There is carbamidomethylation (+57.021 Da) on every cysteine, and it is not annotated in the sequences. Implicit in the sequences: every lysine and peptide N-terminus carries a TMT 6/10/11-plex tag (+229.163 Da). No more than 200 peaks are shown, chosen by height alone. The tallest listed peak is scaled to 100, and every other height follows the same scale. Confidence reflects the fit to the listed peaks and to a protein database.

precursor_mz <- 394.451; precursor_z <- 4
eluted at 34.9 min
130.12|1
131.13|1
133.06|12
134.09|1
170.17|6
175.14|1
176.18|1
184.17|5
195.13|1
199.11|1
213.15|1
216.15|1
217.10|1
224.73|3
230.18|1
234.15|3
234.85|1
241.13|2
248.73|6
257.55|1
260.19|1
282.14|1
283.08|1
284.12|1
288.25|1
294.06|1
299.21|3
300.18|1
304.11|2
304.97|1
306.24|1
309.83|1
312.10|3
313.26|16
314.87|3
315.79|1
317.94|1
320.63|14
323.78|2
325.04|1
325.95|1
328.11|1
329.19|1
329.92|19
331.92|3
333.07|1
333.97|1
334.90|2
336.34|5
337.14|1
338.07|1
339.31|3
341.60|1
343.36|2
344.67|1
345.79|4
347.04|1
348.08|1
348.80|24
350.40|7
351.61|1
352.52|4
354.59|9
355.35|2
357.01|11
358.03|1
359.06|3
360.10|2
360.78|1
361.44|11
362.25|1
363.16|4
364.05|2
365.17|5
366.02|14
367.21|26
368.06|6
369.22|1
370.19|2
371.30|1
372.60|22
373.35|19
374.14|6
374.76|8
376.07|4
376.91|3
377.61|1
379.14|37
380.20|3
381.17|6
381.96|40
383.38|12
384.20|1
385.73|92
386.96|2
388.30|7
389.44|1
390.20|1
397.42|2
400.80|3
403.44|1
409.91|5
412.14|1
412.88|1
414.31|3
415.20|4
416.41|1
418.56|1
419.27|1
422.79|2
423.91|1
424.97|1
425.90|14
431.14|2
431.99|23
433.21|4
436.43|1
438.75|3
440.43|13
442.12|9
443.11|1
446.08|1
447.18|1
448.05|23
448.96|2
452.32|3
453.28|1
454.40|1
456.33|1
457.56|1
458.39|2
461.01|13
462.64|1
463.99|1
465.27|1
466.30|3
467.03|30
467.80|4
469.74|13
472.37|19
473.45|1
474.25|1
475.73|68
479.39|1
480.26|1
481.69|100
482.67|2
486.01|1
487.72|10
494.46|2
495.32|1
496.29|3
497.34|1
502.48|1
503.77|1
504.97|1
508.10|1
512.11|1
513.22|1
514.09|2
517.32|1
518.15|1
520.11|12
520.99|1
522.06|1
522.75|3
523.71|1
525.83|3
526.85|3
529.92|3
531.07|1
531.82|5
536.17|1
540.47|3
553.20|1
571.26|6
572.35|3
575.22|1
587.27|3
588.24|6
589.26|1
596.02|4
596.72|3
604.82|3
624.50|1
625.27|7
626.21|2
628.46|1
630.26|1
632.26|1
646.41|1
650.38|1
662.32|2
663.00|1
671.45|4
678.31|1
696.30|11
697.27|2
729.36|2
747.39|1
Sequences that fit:
1) HEEAPGHRPTTN 0.99
Modifications: only the fixed ones
Calculated monoisotopic mass: 1573.7800 Da
Share of listed intensity explained: 37%
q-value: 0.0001
Observed mass: 1573.775 Da
Residues whose order the peaks leave open: P5-G6, P9-T10
Peak assignments: 133.06: y1, 234.15: y2, 588.24: y5, 440.43: y8++, 475.73: y9++, 367.21: b1, 496.29: b2, 625.27: b3, 313.26: b3++, 696.30: b4, 348.80: b4++, 425.90: b6++, 329.92: b7+++, 381.96: b8+++, 448.05: b10+++, 481.69: b11+++, 368.06: b1 iso1, 497.34: b2 iso1, 589.26: y5 iso1, 626.21: b3 iso1, 697.27: b4 iso1

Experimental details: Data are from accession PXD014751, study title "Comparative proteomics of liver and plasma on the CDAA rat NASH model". Sample: Rattus norvegicus. Conditions of this sample: strain: Han Wistar (RjHan:WI); time: 12 weeks on diet; diet: CDAA and CSAA animals mixed in one TMT plex. Digestion of the proteins employed trypsin. Acquisition: CID on Orbitrap Fusion Lumos. The fragment scans are low resolution (about ±0.5 m/z).